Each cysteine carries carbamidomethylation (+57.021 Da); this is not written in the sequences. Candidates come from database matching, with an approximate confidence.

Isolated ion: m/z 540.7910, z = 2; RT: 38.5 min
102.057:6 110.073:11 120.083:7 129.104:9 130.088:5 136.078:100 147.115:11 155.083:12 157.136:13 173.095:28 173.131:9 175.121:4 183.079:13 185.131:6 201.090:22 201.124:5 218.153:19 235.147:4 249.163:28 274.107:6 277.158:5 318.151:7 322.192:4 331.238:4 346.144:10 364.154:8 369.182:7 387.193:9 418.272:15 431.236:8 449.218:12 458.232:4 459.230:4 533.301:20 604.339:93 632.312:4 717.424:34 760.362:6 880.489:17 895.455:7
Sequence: EAYIADSIAK (0.99)
Molecular formula: C48H77N11O17
Monoisotopic mass: 1079.5499 Da
Explained intensity: 82%
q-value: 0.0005
Protein: GTP diphosphokinase (CKN69_09615, A0A2R8A0M7)
Protein's organism: Carnobacterium divergens
Precursor neutral mass: 1079.567 Da
Order taken from the database: E1-A2
Assignments: 102.057 is a(1); 129.104 is y(1)-H2O; 130.088 is y(1)-NH3; 136.078 is imm(Y); 147.115 is y(1); 157.136 is internal-IA-CO; 173.095 is a(2); 183.079 is b(2)-H2O; 185.131 is internal-IA; 201.090 is b(2); 201.124 is y(2)-NH3; 218.153 is y(2); 249.163 is internal-YI-CO; 274.107 is internal-ADS; 277.158 is internal-YI; 331.238 is y(3); 346.144 is b(3)-H2O; 364.154 is b(3); 387.193 is internal-IADS; 418.272 is y(4); 459.230 is b(4)-H2O; 533.301 is y(5); 604.339 is y(6); 717.424 is y(7); 880.489 is y(8)

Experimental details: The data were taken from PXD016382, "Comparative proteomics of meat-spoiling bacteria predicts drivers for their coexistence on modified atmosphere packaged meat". Enzymatic digestion was performed using trypsin. The mass spectrometer used was Q Exactive HF-X, with HCD as the fragmentation method.